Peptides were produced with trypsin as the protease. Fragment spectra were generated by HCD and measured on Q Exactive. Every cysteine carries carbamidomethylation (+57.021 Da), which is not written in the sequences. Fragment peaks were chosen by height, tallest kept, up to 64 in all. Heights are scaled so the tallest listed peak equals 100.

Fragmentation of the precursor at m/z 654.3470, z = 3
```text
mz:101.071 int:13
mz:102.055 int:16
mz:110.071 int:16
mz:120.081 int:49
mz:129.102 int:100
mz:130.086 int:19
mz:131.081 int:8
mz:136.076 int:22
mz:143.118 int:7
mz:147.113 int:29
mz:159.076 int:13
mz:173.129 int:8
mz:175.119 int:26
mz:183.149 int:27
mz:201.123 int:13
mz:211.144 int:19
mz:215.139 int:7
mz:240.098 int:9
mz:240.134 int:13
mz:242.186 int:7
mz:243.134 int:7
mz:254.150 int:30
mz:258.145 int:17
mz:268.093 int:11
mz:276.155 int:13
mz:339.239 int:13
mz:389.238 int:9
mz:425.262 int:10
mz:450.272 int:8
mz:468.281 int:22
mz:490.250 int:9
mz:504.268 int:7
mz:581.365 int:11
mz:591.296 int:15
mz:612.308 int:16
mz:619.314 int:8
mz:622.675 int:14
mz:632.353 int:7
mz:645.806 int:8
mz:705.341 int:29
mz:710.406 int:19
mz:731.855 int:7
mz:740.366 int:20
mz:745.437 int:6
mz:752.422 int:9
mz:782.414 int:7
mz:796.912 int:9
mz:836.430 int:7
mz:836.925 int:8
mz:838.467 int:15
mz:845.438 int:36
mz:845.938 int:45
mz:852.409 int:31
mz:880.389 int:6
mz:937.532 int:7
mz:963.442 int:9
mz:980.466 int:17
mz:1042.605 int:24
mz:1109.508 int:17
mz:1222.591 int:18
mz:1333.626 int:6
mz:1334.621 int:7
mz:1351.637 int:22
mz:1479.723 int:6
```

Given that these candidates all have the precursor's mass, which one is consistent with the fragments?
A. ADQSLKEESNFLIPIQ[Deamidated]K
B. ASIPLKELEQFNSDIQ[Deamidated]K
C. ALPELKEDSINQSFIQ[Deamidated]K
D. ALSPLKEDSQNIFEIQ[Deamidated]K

B, peptide ASIPLKELEQFNSDIQ[Deamidated]K.

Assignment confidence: confident, 99%
Fragment matches: 101.071: imm. Q, 102.055: imm. E, 120.081: imm. F, 129.102: y1-H2O, 130.086: y1-NH3, 131.081: a2, 147.113: y1, 159.076: b2, 173.129: SI-CO internal, 183.149: IP-CO internal, 201.123: SI internal, 211.144: IP internal, 215.139: EL-CO internal, 242.186: LK internal, 243.134: EL internal, 254.150: b3-H2O, 258.145: y2-H2O, 276.155: y2, 339.239: PLK internal, 389.238: y3, 468.281: PLKE internal, 504.268: y4, 581.365: PLKEL internal, 591.296: y5, 705.341: y6, 710.406: PLKELE internal, 731.855: y12-NH3 2+, 740.366: y12 2+, 796.912: y13 2+, 836.430: y14-H2O 2+, 836.925: y14-NH3 2+, 845.438: y14 2+, 845.938: y14 2+ M+1, 852.409: y7, 963.442: y8-NH3, 980.466: y8, 1109.508: y9, 1222.591: y10, 1333.626: y11-H2O, 1334.621: y11-H2O M+1, 1351.637: y11, 1479.723: y12